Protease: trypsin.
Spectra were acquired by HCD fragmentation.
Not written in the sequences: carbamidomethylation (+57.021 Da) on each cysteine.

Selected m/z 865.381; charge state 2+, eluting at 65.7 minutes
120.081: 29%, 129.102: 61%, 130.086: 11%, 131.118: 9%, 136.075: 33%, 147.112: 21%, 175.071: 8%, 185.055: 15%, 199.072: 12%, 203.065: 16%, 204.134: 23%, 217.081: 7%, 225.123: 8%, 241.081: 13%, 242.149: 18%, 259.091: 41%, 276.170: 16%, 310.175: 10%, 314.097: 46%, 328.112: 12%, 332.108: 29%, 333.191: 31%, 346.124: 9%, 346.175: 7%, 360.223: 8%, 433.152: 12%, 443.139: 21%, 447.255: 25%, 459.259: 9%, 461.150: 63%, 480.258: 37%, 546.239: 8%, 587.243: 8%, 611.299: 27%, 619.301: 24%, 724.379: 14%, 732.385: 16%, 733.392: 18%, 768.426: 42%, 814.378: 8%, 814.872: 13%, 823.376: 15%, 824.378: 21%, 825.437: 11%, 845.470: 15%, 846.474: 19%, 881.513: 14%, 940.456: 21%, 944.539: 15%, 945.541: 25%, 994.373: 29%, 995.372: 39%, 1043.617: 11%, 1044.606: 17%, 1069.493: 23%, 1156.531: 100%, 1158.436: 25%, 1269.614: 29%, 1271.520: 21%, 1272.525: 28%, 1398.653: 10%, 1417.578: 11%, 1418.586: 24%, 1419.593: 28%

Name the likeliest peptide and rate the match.
DSEEISEDTLMFWK
Estimated probability: 0.99

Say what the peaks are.
F immonium (120.081) | y1-H2O (129.102) | y1-NH3 (130.086) | y1 (147.112) | a2 (175.071) | b2-H2O (185.055) | int SE-H2O (199.072) | b2 (203.065) | int SE (217.081) | int EE-H2O (241.081) | int EE (259.091) | b3-H2O (314.097) | int SEE-H2O (328.112) | b3 (332.108) | y2 (333.191) | int SEE (346.124) | a4 (433.152) | b4-H2O (443.139) | b4 (461.150) | y3 (480.258) | y4 (611.299) | y5 (724.379) | y6 (825.437) | y7 (940.456) | y8 (1069.493) | y9 (1156.531) | y10 (1269.614) | y11 (1398.653)

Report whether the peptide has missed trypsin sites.
None present.

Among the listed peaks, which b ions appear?
b2, b3 and b4.